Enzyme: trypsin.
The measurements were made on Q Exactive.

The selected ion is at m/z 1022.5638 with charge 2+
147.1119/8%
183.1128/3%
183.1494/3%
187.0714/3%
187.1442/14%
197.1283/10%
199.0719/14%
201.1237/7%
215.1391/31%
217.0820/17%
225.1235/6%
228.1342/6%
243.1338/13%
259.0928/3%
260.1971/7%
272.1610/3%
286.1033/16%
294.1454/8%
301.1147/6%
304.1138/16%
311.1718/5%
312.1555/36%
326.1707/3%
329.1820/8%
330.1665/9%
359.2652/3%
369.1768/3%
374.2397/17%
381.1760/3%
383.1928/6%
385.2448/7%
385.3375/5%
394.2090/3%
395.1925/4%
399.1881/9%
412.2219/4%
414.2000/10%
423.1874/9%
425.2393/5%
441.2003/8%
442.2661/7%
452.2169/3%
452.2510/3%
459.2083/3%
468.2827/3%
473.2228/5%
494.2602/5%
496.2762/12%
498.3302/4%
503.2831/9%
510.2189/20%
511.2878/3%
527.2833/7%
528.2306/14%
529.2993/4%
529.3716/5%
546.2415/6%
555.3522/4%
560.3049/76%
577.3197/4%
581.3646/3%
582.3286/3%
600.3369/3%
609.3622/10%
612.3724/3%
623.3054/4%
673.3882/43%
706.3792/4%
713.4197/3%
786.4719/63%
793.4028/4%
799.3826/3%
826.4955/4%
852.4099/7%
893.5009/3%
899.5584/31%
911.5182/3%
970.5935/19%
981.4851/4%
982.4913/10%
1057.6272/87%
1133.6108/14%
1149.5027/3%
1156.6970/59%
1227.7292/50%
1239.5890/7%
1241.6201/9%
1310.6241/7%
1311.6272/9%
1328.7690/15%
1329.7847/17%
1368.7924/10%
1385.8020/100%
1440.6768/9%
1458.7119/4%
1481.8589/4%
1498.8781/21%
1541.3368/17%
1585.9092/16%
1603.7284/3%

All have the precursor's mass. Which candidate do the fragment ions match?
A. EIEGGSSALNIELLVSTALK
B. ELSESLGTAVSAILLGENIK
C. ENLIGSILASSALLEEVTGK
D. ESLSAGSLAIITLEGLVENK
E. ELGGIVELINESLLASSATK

The answer is B, ELSESLGTAVSAILLGENIK. Matched b and y ions per candidate: 3 for A, 20 for B, 4 for C, 3 for D and 2 for E.

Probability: 99%
Fragment annotation: 1385.8020 = y14+, 1057.6272 = y10+, 560.3049 = y5+, 786.4719 = y7+, 1156.6970 = y11+, 1227.7292 = y12+, 673.3882 = y6+, 312.1555 = b3-H2O+, 899.5584 = y8+, 215.1391 = a2+, 1498.8781 = y15+, 970.5935 = y9+, 374.2397 = y3+, 217.0820 = internal-SE, 1585.9092 = y16+, 286.1033 = internal-SES-H2O, 304.1138 = internal-SES, 1328.7690 = y13+, 528.2306 = b5-H2O+, 199.0719 = internal-SE-H2O, 243.1338 = b2+, 414.2000 = internal-LGEN, 330.1665 = b3+, 503.2831 = y4+, 329.1820 = internal-GTAV, 147.1119 = y1+, 441.2003 = b4-H2O+, 201.1237 = internal-LS, 385.2448 = internal-SAIL, 260.1971 = y2+, 228.1342 = internal-NI, 301.1147 = internal-GEN, 546.2415 = b5+, 225.1235 = b2-H2O+, 1481.8589 = y15-NH3+, 272.1610 = internal-LGT, 459.2083 = b4+, 799.3826 = b8-H2O+, 183.1128 = internal-LS-H2O, 187.0714 = internal-GE